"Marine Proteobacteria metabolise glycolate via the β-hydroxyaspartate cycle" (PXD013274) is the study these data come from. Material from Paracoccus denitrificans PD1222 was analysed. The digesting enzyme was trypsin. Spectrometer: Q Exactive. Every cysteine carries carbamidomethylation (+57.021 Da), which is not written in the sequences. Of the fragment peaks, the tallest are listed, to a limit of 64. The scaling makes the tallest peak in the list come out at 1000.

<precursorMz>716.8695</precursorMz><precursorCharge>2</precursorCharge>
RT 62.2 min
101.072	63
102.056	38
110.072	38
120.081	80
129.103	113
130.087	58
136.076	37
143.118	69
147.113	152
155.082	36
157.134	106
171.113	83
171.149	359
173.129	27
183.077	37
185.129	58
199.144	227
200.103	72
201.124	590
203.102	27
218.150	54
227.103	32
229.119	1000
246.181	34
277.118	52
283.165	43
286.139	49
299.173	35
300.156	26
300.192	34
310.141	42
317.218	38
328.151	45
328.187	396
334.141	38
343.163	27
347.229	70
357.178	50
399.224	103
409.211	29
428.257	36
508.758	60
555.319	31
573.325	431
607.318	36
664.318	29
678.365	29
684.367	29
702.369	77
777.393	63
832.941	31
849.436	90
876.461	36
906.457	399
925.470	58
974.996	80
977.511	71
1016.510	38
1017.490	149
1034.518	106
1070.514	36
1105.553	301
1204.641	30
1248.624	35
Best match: DLVAQGFEPETVK
Estimated probability: 0.99
Close rivals: none found
PTMs: none
Molecular formula: C64H101N15O22
Calculated monoisotopic mass: 1431.7246 Da
Precursor mass error: -0.1 ppm
Matched intensity: 72%
Backbone bonds with an ion: 10 of 12
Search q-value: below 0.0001
Source protein: Glutamine-dependent NAD(+) synthetase (nadE, A1B0C1)
Location: 501-513
Observed mass: 1431.724 Da
Residues the ladder does not order: D1-L2, P9-E10
Ions assigned:
101.072	63 [immonium Q]
102.056	38 [immonium E]
110.072	38 [none]
120.081	80 [immonium F]
129.103	113 [y1-H2O]
130.087	58 [y1-NH3]
136.076	37 [none]
143.118	69 [internal VA-CO]
147.113	152 [y1]
155.082	36 [none]
157.134	106 [none]
171.113	83 [internal VA]
171.149	359 [none]
173.129	27 [none]
183.077	37 [none]
185.129	58 [none]
199.144	227 [none]
200.103	72 [internal AQ]
201.124	590 [a2]
203.102	27 [none]
218.150	54 [none]
227.103	32 [internal EP]
229.119	1000 [b2]
246.181	34 [y2]
277.118	52 [internal FE]
283.165	43 [none]
286.139	49 [none]
299.173	35 [internal VAQ]
300.156	26 [none]
300.192	34 [a3]
310.141	42 [internal PET-H2O]
317.218	38 [none]
328.151	45 [internal PET]
328.187	396 [b3]
334.141	38 [internal GFE]
343.163	27 [none]
347.229	70 [y3]
357.178	50 [none]
399.224	103 [b4]
409.211	29 [none]
428.257	36 [none]
508.758	60 [y9-H2O++]
555.319	31 [y5-H2O]
573.325	431 [y5]
607.318	36 [none]
664.318	29 [none]
678.365	29 [none]
684.367	29 [none]
702.369	77 [y6]
777.393	63 [none]
832.941	31 [none]
849.436	90 [y7]
876.461	36 [none]
906.457	399 [y8]
925.470	58 [none]
974.996	80 [none]
977.511	71 [none]
1016.510	38 [y9-H2O]
1017.490	149 [y9-NH3]
1034.518	106 [y9]
1070.514	36 [none]
1105.553	301 [y10]
1204.641	30 [none]
1248.624	35 [none]